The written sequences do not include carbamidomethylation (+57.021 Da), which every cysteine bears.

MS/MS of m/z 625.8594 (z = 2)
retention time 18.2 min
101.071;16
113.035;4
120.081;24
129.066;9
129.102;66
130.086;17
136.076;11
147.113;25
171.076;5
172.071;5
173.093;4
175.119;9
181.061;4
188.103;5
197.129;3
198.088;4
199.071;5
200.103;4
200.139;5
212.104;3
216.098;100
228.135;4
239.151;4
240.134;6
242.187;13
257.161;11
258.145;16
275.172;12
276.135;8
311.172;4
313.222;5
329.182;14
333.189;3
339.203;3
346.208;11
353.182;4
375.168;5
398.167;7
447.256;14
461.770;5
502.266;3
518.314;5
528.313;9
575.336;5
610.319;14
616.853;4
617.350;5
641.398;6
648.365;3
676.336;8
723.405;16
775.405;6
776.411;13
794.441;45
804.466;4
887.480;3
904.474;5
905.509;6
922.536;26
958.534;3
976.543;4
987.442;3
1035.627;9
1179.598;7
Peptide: TNLKALYTAQK
Reliability: confident
Other contenders: -
PTMs: none; Chemical formula: C56H95N15O17; Matched intensity: 77%; Cleavages seen: 10 of 10; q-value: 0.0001; From protein: Type IV major pilin protein PilA (pilA, Q59589); Position in protein: 50-60; Measured neutral mass: 1249.704 Da
What each peak is: y1 = 147.113, y2 = 275.172, y3 = 346.208, y4 = 447.256, y5 = 610.319, y6 = 723.405, y7 = 794.441, y8 = 922.536, y8++ = 461.770, y9 = 1035.627, y9++ = 518.314, y10++ = 575.336, b2 = 216.098, b3 = 329.182, b5 = 528.313, b6 = 641.398, b7 = 804.466, b8 = 905.509, b9 = 976.543, y1-H2O = 129.102, y1-NH3 = 130.086, y2-H2O = 257.161, y2-NH3 = 258.145, b2-H2O = 198.088, b2-NH3 = 199.071, b3-H2O = 311.172, b9-H2O = 958.534, a2 = 188.103, precursor-H2O++ = 616.853, precursor-NH3++ = 617.350, int. TA = 173.093, int. AQ = 200.103, int. KA = 200.139, int. NL = 228.135, int. LK = 242.187, int. LKA = 313.222, immonium Q = 101.071, immonium Y = 136.076

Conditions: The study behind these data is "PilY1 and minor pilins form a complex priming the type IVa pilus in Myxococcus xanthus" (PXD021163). The sample is from Myxococcus xanthus DK 1622. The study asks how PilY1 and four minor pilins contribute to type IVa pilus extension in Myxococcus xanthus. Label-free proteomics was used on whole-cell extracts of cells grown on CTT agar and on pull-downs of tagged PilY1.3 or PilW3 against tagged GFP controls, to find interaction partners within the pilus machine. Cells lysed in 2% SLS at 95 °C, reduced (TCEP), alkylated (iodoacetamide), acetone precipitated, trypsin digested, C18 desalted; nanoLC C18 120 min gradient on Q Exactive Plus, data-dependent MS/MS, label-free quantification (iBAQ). Sample conditions: strain: DK1622 derivative. Protein cleavage by trypsin.